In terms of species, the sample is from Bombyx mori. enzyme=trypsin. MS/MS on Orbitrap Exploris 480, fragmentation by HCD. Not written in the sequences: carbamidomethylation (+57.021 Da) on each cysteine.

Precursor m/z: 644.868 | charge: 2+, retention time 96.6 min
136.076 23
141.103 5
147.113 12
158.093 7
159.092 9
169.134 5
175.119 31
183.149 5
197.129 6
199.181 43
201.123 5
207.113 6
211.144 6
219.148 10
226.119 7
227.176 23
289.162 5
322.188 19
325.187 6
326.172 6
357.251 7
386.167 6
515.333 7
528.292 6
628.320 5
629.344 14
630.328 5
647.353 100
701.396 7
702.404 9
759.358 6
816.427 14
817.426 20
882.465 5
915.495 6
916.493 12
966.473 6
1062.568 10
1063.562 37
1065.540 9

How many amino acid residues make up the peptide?
The peptide is 11 residues long.

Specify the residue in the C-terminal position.
It is arginine (R).

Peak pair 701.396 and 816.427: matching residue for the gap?
The match is aspartate (D): gap 115.031, residue mass 115.027.

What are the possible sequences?
* IIFVDADQIVR | near certain

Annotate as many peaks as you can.
175.12 (y1 +R); 515.33 (y4 +QIV); 701.40 (y6 +AD); 816.43 (y7 +D); 915.50 (y8 +V); 1062.57 (y9 +F); 227.18 (b2 +II); 158.09 (y1-NH3); 199.18 (a2)

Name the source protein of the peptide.
UDP-glucose:glycoprotein glucosyltransferase (A0A8R2R505), residues 1357 to 1367.